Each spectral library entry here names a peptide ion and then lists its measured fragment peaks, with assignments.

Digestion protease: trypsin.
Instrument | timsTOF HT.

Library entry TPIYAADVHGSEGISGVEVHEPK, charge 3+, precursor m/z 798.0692
355.20 1 y3-H2O; 411.22 3;
430.23 1; 464.25 1;
474.25 3; 491.25 1 y9++;
510.27 2 y4; 513.26 1 b10++;
546.29 4 b5; 557.27 1;
617.35 1; 622.30 2;
647.33 3; 650.29 1;
657.31 1; 692.85 1;
706.35 2 b14++; 710.34 1;
732.03 2 y21+++; 738.37 1 y6;
783.39 2; 792.41 2;
892.43 1 b18++; 894.46 2 y8;
919.43 1; 924.45 6;
959.47 12 y19++; 982.49 2;
1164.53 1; 1164.55 3;
1197.55 2; 1242.62 2;
1263.61 2 y12-NH3; 1298.61 5 b13;
1364.66 3; 1412.71 2;
1498.73 5 b15; 1561.77 3 y15;
1597.75 3; 1660.83 5 y16;
1661.85 2; 1673.79 1;
1775.88 3 y17; 1846.89 8 y18;
1848.88 3; 1951.92 3;
2081.00 14 y20; 2083.02 4;
2149.02 4 b21; 2194.08 11 y21;
2291.14 15 y22; 2374.16 7;
2392.19 100 precursor
Probability: 99%